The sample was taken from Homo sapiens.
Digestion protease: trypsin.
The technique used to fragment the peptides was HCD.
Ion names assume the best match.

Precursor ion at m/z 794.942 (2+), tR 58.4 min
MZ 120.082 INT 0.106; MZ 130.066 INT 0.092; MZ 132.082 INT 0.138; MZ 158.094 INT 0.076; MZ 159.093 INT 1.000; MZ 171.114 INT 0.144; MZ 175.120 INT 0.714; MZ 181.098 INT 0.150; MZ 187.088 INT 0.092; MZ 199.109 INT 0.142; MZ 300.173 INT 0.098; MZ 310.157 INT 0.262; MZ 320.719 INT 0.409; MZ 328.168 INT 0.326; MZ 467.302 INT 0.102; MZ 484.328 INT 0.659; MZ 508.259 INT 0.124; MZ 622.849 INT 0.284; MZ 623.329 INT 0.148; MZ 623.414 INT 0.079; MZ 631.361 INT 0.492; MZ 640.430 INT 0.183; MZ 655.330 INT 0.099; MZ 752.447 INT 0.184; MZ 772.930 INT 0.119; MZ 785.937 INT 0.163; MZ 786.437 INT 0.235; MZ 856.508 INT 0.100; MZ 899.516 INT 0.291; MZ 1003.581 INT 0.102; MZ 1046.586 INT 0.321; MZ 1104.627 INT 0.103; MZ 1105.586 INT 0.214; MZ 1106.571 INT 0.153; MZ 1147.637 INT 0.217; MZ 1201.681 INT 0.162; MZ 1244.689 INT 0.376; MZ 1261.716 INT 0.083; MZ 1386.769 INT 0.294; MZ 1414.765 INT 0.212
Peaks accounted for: 175.12 = y1+ +R, 484.33 = y4+ +PLV, 640.43 = y5+ +R, 1261.72 = y10+, 631.36 = y10++, 328.17 = b2+ +[Acetyl]-VW, 1414.77 = b11+, 158.09 = y1-NH3+, 467.30 = y4-NH3+, 752.45 = y6-NH3+, 899.52 = y7-NH3+, 1046.59 = y8-NH3+, 1147.64 = y9-NH3+, 1244.69 = y10-NH3+, 622.85 = y10-NH3++, 310.16 = b2-H2O+, 508.26 = b4-H2O+, 655.33 = b5-H2O+, 300.17 = a2+, 1386.77 = a11+, 785.94 = prec-H2O++, 171.11 = PT-CO internal, 181.10 = PT-H2O internal, 199.11 = PT internal, 120.08 = immonium F, 159.09 = immonium W, 786.44 = prec-H2O++ isotope
First choice: [Acetyl]-VWPTFFERPLVR
Est. probability: 0.90
Runners-up: n/a
Modified residues: acetylation on the N-terminus | Chemical formula: C78H113N19O17 | Bond coverage: 4 of 11 | Protein: Aldo-keto reductase family 1 member B15 (AKR1B15, C9JRZ8)